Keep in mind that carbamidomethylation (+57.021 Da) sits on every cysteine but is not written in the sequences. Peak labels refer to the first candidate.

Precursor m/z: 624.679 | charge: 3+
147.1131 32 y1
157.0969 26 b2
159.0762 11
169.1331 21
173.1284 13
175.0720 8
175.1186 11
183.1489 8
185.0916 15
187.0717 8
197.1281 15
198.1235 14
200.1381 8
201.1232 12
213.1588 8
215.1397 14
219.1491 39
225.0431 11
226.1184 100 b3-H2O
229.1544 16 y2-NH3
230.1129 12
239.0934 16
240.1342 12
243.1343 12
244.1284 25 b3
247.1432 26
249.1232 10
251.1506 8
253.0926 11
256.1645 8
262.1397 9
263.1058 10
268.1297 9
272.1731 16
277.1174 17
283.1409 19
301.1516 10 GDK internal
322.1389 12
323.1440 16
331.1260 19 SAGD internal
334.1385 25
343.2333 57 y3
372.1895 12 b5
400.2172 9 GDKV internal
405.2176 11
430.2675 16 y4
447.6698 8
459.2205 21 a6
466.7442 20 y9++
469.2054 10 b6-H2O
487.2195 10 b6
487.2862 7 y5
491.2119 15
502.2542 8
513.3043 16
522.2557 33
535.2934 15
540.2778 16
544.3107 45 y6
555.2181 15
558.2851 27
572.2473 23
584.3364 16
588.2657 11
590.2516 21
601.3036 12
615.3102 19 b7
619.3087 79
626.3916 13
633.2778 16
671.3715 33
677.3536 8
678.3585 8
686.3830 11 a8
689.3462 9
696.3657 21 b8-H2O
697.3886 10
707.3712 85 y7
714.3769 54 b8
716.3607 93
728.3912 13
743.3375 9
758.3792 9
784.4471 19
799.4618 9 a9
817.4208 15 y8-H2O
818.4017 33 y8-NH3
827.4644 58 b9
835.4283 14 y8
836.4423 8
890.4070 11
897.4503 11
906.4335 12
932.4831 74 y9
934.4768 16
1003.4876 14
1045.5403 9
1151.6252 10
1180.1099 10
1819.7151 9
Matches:
1. GVSAGDKVLIPQYGGSPVK - almost certain
Molecular formula: C84H138N22O26 | Intensity explained: 42% | Backbone bonds with an ion: 15 of 18 | Neutral mass: 1871.015 Da | Order not shown by the fragments: G1-V2, A4-G5, P17-V18

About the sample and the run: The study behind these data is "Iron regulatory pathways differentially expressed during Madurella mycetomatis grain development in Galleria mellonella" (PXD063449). The sample originates from Madurella mycetomatis. Sample details: strain: MM55; material: mycelia; treatment: iron limitation; time: 7 days; medium: iron-deplete yeast nitrogen base with glucose and glutamine, pH 6.5; extract: SDS lysate, FASP tryptic digest. The protease here was trypsin. Precursors were fragmented using HCD; instrument: Q Exactive.